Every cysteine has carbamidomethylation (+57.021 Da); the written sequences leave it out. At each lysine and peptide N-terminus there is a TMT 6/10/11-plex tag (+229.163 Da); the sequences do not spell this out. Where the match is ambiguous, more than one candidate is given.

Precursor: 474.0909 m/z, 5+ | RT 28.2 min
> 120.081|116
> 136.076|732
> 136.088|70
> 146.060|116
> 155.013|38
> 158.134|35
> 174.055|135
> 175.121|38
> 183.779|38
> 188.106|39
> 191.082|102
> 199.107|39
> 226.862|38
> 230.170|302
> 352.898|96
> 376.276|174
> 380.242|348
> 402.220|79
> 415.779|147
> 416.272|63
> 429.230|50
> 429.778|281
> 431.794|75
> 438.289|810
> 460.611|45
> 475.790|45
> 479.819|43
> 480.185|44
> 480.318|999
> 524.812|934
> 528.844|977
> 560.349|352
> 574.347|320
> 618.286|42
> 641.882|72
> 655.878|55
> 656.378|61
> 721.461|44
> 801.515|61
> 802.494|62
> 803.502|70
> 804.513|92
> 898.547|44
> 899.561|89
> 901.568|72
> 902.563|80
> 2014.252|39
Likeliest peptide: GDKVW[+3.9949]VYPPEKK (confidence 0.90)
PTMs: oxidation to kynurenine on W5
Elemental formula: C100[13C]16H184N20[15N]4O27
Calculated monoisotopic mass: 2365.4181 Da
Bonds covered: 9 of 11
Source protein: Hemopexin (HPX, P02790)
Organism: Homo sapiens
Neutral mass: 2365.418 Da
Stretches of unproven order: G1-D2, E10-K11
Annotated peaks: 136.076: immonium Y, 230.170: intact tag, 352.898: y5^3, 376.276: y1, 380.242: b3^2, 402.220: b2, 429.778: b4^2, 431.794: y3^2, 480.318: y4^2, 524.812: b5^2, 528.844: y5^2, 574.347: b6^2, 655.878: b7^2, 656.378: b7^2 M+1

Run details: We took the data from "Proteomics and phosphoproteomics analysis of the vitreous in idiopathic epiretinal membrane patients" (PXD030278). The material is from Homo sapiens. Vitreous lysed with protease and phosphatase inhibitors, acetone-precipitated, trypsin-digested, TMT-labelled, high-pH RP fractionated into 9 fractions, IMAC phosphopeptide enrichment; nanoLC-MS/MS on Orbitrap Exploris 480 with FAIMS, DDA HCD. Sample conditions: material: vitreous humor. The enzyme used for digestion was trypsin. Instrument = Orbitrap Exploris 480; fragmentation = HCD.